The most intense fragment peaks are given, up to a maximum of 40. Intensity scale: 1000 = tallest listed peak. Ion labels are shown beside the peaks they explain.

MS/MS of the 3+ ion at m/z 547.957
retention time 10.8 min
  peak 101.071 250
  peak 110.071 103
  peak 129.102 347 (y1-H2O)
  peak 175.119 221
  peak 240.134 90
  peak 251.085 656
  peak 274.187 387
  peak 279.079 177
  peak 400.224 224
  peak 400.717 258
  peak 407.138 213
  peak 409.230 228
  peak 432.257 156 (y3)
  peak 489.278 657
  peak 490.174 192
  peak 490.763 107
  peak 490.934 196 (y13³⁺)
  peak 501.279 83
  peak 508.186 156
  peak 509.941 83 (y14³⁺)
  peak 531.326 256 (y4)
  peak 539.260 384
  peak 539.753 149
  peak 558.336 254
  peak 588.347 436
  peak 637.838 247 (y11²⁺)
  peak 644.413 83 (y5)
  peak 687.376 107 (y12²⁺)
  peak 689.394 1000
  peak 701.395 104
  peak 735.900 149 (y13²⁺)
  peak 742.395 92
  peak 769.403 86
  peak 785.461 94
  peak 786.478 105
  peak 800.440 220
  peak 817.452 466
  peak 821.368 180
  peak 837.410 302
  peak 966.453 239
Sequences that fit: {"NGPVGKDTNDLVERK": "90%"}
Formula: C68H116N22O25
Theoretical neutral mass: 1640.8482 Da
Share of listed intensity explained: 17%
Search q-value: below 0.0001
Organism: Akkermansia muciniphila
Precursor neutral mass: 1640.849 Da
Residues the ladder does not order: G5-D10, E13-K15

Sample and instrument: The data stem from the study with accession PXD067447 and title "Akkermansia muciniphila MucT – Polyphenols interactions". Organism: Akkermansia muciniphila ATCC BAA-835. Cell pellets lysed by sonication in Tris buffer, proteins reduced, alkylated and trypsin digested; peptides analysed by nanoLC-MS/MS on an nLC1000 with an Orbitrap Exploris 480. Sample conditions: strain: MucT (ATCC BAA-835); material: cells; medium: basal medium; treatment: vehicle control; time: 12 h. Digestion protease: trypsin. Acquisition: HCD on Orbitrap Exploris 480.